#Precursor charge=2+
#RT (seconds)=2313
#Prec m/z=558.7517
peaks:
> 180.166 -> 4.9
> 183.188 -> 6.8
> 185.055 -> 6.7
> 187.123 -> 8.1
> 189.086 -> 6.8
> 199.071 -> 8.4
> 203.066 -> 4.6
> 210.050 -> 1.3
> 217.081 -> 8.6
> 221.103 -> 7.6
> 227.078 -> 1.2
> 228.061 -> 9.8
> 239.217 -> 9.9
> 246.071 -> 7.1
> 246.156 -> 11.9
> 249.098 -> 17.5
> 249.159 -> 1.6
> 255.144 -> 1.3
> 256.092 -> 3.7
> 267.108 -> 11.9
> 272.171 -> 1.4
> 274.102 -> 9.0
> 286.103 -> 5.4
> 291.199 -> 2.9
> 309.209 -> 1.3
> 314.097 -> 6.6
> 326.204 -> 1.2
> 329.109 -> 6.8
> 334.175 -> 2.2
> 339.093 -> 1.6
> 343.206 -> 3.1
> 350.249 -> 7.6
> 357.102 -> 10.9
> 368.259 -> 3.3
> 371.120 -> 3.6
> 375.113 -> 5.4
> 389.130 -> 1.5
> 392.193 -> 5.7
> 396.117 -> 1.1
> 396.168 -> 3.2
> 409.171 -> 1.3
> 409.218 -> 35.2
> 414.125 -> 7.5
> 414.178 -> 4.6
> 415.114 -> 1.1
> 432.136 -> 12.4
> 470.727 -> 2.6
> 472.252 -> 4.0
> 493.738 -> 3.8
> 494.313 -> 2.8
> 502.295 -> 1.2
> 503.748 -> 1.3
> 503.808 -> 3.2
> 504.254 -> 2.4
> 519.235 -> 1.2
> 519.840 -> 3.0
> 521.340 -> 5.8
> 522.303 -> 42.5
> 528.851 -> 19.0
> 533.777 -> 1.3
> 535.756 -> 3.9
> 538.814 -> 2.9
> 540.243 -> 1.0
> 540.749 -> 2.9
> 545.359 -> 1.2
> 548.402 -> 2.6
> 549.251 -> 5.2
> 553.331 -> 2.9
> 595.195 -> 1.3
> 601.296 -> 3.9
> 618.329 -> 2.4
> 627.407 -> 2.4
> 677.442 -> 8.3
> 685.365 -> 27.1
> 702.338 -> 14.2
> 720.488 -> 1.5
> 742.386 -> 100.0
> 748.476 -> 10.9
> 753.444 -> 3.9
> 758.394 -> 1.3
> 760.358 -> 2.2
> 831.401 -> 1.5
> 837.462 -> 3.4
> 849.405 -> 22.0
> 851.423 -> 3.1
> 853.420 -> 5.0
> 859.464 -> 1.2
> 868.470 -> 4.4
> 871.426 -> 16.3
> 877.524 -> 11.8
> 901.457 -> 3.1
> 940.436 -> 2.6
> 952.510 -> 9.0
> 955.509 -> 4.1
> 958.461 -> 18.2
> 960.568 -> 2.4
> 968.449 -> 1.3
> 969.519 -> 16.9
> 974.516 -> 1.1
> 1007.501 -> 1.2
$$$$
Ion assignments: y6 at 742.39 | y4 at 522.30 | y3 at 409.22 | y5 at 685.37 | y8 at 958.46 | y7 at 871.43 | b4 at 432.14 | y2 at 246.16 | b3-H2O at 357.10 | b2-H2O at 228.06 | internal SEG at 274.10 | internal SE at 217.08 | internal SE-H2O at 199.07 | b4-H2O at 414.13 | b2 at 246.07 | internal SE-CO at 189.09 | y3-NH3 at 392.19 | b3 at 375.11 | y7-H2O at 853.42 | internal SEG-H2O at 256.09 | y8-H2O^2+ at 470.73 | internal GYI at 334.18 | b5 at 595.20
Best match: (carb)-DSEGYIYAR
Assignment confidence: 0.99
Mods: carbamylation on the N-terminus | Theoretical neutral mass: 1115.4884 Da | Precursor error: +0.4 ppm | Share of listed intensity explained: 50% | Backbone bonds with an ion: 7 of 8 | From protein: Aminoacylase-1 (ACY1, Q03154) | Residues: 101-109 | Organism: Homo sapiens | Neutral mass: 1115.489 Da | Order taken from the database: A8-R9

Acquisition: Organism(s): Homo sapiens. The study examines how HER2-positive BT-474 breast cancer cells respond to the kinase inhibitor lapatinib and how kinome reprogramming and signalling rewiring arise in an established lapatinib-resistant cell line model. Proteome, kinome and phosphoproteome were profiled by mass spectrometry in three biological replicates. Conditions of this sample: strain: BT-474; material: cultured breast cancer cells; extract: full proteome, hydrophilic strong anion exchange fractionation; fraction: 19. Enzymatic digestion was performed using trypsin. Ion dissociation was performed by HCD.